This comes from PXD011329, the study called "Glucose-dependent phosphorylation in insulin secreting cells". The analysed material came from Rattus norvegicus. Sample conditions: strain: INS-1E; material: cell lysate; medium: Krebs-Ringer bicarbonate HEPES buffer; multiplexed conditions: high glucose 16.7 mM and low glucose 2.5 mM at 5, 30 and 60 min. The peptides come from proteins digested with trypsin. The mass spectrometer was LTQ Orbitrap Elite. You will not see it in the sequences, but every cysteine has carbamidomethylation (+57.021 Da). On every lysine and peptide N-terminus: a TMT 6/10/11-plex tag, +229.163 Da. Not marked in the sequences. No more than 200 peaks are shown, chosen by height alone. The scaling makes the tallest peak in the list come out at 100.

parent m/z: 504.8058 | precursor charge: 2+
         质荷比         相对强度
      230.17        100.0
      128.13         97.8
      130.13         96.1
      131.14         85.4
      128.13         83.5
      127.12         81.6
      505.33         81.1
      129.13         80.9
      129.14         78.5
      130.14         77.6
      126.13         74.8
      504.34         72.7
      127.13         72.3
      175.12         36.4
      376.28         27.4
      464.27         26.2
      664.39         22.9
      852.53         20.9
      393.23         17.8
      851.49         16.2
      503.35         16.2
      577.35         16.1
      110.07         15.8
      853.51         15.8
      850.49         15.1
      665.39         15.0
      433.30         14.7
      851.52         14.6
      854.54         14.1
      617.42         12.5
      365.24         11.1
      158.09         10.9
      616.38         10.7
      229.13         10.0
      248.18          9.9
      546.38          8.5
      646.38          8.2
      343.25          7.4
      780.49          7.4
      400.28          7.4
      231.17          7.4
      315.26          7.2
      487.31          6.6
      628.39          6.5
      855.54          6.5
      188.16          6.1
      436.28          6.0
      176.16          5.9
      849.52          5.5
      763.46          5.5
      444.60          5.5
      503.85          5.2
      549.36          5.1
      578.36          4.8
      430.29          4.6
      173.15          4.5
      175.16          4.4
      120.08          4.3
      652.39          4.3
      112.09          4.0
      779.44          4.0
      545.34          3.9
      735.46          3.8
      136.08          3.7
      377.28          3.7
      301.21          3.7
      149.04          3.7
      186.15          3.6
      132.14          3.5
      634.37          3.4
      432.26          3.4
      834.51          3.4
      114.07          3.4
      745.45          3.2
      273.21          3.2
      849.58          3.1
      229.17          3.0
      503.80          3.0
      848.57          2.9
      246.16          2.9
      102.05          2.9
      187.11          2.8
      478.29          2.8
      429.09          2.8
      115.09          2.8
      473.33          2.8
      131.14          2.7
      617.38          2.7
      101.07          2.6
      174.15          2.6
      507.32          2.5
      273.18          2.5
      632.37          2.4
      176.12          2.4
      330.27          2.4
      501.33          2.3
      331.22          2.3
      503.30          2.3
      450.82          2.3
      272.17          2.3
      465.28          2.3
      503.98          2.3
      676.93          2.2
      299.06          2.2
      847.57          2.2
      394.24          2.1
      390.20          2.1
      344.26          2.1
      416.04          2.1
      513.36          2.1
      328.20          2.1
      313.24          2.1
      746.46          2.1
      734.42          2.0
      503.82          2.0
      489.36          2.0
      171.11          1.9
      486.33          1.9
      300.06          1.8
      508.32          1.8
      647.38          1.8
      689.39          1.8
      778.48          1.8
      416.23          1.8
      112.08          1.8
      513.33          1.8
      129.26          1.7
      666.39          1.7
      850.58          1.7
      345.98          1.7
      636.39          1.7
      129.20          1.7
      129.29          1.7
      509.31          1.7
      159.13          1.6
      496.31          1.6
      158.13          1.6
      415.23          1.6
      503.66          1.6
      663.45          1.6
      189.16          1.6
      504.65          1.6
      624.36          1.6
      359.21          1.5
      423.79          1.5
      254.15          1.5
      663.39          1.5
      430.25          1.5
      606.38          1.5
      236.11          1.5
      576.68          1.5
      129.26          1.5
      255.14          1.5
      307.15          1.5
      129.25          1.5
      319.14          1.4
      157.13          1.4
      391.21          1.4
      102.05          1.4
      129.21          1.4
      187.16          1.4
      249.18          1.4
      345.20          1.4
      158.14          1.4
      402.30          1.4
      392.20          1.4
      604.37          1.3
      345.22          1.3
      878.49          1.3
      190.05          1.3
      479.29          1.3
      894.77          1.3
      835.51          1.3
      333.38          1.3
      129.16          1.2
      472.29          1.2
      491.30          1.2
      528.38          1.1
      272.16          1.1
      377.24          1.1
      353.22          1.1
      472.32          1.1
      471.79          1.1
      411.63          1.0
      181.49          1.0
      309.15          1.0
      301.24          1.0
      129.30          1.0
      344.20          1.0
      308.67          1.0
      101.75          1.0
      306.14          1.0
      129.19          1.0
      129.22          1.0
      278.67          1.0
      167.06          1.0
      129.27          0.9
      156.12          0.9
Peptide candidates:
  YAISVAR (confidence 0.99)
Formula: C43[13C]4H78N11[15N]O12 | Calculated mass: 1007.5967 Da | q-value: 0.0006 | Measured neutral mass: 1007.597 Da | Stretches of unproven order: none
Peaks accounted for: R-NH3 immonium = 112.09 | reporter = 126.13 | reporter = 127.12 | reporter = 127.13 | reporter = 128.13 | reporter = 128.13 | reporter = 129.13 | reporter = 129.14 | reporter = 130.13 | reporter = 130.14 | reporter = 131.14 | reporter = 131.14 | reporter isotope = 132.14 | Y immonium = 136.08 | y1-NH3 = 158.09 | y1 = 175.12 | y1 isotope = 176.12 | y2-NH3 = 229.13 | cleaved tag = 230.17 | cleaved tag isotope = 231.17 | y2 = 246.16 | AIS-H2O internal = 254.15 | AIS internal = 272.16 | y5++ = 273.18 | y3-NH3 = 328.20 | y3 = 345.22 | a1 = 365.24 | b1 = 393.23 | b1 isotope = 394.24 | y4-NH3 = 415.23 | y4 = 432.26 | a2 = 436.28 | b2 = 464.27 | b2 isotope = 465.28 | y5 = 545.34 | a3 = 549.36 | b3 = 577.35 | b3 isotope = 578.36 | y6 = 616.38 | y6 isotope = 617.38 | a4 = 636.39 | b4-H2O = 646.38 | b4-H2O isotope = 647.38 | b4 = 664.39 | b4 isotope = 665.39 | b4 2nd isotope = 666.39 | a5 = 735.46 | b5-H2O = 745.45 | b5-H2O isotope = 746.46 | b5 = 763.46